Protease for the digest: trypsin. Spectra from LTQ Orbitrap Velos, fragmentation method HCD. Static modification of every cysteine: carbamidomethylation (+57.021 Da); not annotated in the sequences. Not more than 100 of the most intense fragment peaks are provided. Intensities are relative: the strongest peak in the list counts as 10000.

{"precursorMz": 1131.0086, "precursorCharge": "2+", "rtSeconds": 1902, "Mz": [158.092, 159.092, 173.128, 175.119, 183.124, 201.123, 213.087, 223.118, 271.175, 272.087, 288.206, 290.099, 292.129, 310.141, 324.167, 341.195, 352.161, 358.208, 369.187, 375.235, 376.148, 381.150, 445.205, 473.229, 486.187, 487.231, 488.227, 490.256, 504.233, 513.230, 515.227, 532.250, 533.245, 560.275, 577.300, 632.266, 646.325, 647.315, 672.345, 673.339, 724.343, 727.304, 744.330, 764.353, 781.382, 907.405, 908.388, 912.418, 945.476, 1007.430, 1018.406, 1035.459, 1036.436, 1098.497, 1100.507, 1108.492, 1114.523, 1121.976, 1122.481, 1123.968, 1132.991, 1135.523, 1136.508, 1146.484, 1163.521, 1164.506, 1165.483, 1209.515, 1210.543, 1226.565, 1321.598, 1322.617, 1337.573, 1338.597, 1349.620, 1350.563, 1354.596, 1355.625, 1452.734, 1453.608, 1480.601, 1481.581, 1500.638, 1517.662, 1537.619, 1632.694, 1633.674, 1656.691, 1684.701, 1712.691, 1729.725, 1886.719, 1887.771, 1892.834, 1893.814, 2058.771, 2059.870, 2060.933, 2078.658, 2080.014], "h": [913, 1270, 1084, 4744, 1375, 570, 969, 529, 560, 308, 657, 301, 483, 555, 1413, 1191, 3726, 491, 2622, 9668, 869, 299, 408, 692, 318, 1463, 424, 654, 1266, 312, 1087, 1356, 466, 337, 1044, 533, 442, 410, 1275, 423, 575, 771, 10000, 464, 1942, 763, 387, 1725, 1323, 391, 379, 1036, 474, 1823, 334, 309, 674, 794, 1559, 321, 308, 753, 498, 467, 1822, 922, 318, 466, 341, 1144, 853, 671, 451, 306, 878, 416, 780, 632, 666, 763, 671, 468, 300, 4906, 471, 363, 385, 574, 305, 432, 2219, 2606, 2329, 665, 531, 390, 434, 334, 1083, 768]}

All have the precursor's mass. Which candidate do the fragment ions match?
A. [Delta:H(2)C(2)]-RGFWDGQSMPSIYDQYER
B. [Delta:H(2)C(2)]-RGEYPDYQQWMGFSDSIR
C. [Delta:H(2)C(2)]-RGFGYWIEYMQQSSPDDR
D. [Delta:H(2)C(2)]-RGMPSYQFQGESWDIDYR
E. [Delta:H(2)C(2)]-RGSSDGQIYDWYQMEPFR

It's B: [Delta:H(2)C(2)]-RGEYPDYQQWMGFSDSIR. Series b and y, matched ions: 2 for A, 21 for B, 2 for C, 2 for D and 2 for E.

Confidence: 0.90
Assignments: 744.330: b6; 375.235: y3; 1517.662: y12; 175.119: y1; 352.161: b3-NH3; 369.187: b3; 781.382: y7; 1098.497: y9; 1163.521: b9; 912.418: y8; 1122.481: precursor-NH3++; 183.124: b1; 532.250: b4; 159.092: imm W; 341.195: a3; 1226.565: y10; 515.227: b4-NH3; 173.128: int(SI-CO); 577.300: y5; 1035.459: b8; 213.087: int(PD); 158.092: y1-NH3; 376.148: int(YPD); 1354.596: y11; 727.304: b6-NH3; 907.405: b7; 1135.523: a9; 473.229: y4-NH3; 1892.834: y15; 288.206: y2; 490.256: y4; 201.123: int(SI); 271.175: y2-NH3; 632.266: int(PDYQQ); 223.118: b2-NH3; 358.208: y3-NH3; 292.129: int(YQ); 1146.484: b9-NH3; 1209.515: y10-NH3; 764.353: y7-NH3; 1337.573: y11-NH3; 1632.694: y13; 560.275: y5-NH3; 272.087: int(SDS-H2O); 1684.701: b13; 290.099: int(SDS); 1500.638: y12-NH3